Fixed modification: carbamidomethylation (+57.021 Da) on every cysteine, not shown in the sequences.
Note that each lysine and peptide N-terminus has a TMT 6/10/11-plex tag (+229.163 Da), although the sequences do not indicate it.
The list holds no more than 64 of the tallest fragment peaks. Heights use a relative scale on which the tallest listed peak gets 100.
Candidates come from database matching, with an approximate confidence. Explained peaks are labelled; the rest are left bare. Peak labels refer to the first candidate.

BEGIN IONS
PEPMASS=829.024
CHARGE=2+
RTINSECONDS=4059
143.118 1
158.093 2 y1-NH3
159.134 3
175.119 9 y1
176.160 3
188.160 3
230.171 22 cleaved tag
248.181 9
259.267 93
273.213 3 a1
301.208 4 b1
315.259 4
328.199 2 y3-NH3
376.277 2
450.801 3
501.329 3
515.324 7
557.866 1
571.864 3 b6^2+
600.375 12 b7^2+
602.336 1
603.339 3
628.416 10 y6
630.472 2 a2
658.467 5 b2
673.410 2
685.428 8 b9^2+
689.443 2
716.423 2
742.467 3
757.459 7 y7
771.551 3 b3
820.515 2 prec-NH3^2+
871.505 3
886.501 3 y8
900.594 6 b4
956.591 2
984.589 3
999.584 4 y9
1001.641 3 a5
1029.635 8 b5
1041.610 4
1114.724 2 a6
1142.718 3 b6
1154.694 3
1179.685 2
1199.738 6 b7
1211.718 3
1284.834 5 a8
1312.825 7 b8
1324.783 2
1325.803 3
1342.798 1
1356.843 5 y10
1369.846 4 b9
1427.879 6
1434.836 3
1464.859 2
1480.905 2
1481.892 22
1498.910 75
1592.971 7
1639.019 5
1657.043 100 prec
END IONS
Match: AKLEELGLGLR
Confidence: confident, 99%
Monoisotopic mass: 1656.0340 Da
From protein: DNA-directed RNA polymerase subunit alpha (rpoA, P20429)
Residues: 301-311
Precursor neutral mass: 1656.033 Da

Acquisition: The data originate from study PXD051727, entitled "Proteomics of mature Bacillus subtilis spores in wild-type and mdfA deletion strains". Sample organism: Bacillus subtilis PY79. The sample: strain: PY79; material: mature spores; extract: high pH reversed-phase peptide fraction; fraction: 6. Digestion was done with trypsin. Instrument: Orbitrap Fusion.